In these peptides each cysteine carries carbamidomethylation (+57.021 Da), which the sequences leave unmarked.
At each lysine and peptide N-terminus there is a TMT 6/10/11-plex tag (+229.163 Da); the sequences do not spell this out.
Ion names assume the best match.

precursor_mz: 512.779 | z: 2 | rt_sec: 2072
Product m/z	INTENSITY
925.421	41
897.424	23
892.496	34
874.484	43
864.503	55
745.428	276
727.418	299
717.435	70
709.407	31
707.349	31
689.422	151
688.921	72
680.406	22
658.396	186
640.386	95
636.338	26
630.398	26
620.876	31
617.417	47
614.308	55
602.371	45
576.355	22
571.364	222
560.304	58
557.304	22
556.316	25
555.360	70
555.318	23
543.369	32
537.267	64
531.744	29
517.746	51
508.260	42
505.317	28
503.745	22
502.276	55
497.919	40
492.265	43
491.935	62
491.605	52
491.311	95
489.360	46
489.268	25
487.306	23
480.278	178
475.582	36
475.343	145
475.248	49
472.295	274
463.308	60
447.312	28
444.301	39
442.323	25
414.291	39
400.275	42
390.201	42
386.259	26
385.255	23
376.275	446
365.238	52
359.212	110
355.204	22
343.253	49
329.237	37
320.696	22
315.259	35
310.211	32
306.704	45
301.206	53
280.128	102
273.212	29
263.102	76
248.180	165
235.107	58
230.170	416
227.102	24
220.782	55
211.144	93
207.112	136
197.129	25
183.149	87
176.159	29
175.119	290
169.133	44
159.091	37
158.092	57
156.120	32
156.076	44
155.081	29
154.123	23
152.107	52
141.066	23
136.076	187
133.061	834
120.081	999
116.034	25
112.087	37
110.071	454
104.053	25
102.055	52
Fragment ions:
- 133.061: y(1)
- 280.128: y(2)
- 359.212: b(1)
- 472.295: b(2)
- 571.364: b(3)
- 658.396: b(4)
- 745.428: b(5)
- 892.496: b(6)
- 116.034: y(1)-NH3
- 263.102: y(2)-NH3
- 640.386: b(4)-H2O
- 727.418: b(5)-H2O
- 874.484: b(6)-H2O
- 444.301: a(2)
- 543.369: a(3)
- 630.398: a(4)
- 717.435: a(5)
- 864.503: a(6)
- 102.055: imm(E)
- 120.081: imm(F)
- 230.170: tag ion
Putative peptide: ELVSSFN, probability 98%
PTMs: only the fixed ones
Elemental formula: C43[13C]4H74N9[15N]O15
Bond coverage: 6 of 6
Precursor neutral mass: 1023.543 Da
Cleavage: one end was not made by the enzyme

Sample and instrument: Sample species: Oceanidesulfovibrio marinus. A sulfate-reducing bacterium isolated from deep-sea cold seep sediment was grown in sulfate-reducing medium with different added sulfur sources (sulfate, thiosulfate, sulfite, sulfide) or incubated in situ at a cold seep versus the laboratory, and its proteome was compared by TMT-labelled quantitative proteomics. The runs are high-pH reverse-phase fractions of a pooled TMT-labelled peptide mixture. Sample conditions: run type: fraction series; strain: CS1; material: cells. Proteolysis was carried out with trypsin. Fragmentation by HCD; spectra measured on Q Exactive Plus.